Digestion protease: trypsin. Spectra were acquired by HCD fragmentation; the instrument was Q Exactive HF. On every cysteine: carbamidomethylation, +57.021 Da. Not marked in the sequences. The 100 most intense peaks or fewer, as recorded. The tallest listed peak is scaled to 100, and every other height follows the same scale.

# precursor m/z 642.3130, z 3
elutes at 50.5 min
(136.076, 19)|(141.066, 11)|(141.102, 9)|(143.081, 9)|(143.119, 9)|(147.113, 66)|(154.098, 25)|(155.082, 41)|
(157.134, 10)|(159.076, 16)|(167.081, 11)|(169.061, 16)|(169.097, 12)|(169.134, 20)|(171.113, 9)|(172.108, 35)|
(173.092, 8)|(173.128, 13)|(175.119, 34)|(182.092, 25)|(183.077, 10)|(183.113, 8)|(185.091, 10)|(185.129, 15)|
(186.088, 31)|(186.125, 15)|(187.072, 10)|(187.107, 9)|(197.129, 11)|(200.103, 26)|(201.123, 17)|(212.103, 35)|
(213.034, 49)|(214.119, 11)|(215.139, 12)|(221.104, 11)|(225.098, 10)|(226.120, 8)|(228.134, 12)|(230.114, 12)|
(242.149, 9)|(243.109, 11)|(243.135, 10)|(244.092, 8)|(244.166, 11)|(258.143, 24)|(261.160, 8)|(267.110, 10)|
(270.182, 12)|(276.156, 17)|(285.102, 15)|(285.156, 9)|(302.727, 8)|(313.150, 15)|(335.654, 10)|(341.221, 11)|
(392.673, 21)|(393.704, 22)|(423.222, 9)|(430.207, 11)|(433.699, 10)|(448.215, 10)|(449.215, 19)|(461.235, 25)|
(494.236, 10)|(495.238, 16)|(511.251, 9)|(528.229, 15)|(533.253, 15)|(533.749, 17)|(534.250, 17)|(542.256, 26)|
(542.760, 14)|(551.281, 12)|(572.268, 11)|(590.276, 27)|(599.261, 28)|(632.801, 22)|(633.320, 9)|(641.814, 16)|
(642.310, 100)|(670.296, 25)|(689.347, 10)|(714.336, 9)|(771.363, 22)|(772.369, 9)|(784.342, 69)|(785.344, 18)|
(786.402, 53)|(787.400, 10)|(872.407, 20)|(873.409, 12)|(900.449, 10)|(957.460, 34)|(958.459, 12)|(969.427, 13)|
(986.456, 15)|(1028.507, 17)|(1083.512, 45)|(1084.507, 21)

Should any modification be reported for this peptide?
Affirmative: oxidation on M1.

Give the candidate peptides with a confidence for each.
M[Oxidation]HTAAAANLAGNPVEGQEK
Estimated confidence: confident, 99%

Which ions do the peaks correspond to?
147.113 = y(1), 214.119 = int(AAA), 221.104 = b(2)-CH4SO, 242.149 = int(LAG), 243.109 = int(AGN), 258.143 = y(2)-H2O, 276.156 = y(2), 285.102 = b(2), 285.156 = int(AAAA), 335.654 = b(7)²⁺, 392.673 = b(8)²⁺, 393.704 = y(7)²⁺, 449.215 = b(9)²⁺, 461.235 = y(4), 511.251 = int(PVEGQ), 528.229 = b(5), 572.268 = y(5)-H2O, 590.276 = y(5), 599.261 = b(6), 642.310 = parent³⁺, 670.296 = b(7), 689.347 = y(6), 784.342 = b(8), 785.344 = b(8) M+1, 786.402 = y(7), 787.400 = y(7) M+1, 900.449 = y(8), 957.460 = y(9), 958.459 = y(9) M+1, 1028.507 = y(10)

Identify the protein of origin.
Leucine-rich repeat-containing protein egg-6 (egg-6, P90920, Caenorhabditis elegans), residues 660 to 678.

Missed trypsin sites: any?
None.